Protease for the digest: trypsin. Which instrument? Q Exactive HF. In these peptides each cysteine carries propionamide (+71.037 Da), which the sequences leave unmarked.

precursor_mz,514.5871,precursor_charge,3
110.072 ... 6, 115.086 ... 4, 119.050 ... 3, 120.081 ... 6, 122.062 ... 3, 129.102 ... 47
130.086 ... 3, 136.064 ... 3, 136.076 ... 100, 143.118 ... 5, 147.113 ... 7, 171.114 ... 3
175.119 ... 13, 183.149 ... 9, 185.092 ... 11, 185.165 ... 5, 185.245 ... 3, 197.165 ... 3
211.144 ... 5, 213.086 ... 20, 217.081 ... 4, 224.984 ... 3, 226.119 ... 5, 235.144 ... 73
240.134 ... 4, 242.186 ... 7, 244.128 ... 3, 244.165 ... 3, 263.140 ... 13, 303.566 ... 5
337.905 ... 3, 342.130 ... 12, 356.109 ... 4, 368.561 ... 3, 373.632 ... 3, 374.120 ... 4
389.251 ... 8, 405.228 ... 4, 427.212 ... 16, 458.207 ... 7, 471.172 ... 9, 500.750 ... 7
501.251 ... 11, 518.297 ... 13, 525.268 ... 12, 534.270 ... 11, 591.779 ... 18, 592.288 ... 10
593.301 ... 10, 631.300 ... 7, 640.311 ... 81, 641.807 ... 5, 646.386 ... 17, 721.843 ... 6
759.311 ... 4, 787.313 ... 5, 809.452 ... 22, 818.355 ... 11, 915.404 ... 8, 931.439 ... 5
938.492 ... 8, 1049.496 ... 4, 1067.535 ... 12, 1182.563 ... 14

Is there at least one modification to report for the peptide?
No reportable modification.

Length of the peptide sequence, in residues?
Its length is 12 residues.

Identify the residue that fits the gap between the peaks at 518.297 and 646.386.
The two peaks differ by 128.089; this matches lysine (K), residue mass 128.095.

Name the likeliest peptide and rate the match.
{"VYPDEEYKETLR": "confident, 99%"}

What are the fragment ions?
* 136.076 = immonium Y
* 175.119 = y1
* 185.092 = internal-PD-CO
* 213.086 = internal-PD
* 235.144 = a2
* 263.140 = b2
* 342.130 = internal-PDE
* 356.109 = internal-DEE-H2O
* 374.120 = internal-DEE
* 389.251 = y3
* 405.228 = y6²⁺
* 427.212 = y10³⁺
* 471.172 = internal-PDEE
* 518.297 = y4
* 525.268 = y8-H2O²⁺
* 534.270 = y8²⁺
* 591.779 = y9²⁺
* 631.300 = y10-H2O²⁺
* 640.311 = y10²⁺
* 646.386 = y5
* 721.843 = y11²⁺
* 809.452 = y6
* 938.492 = y7
* 1067.535 = y8
* 1182.563 = y9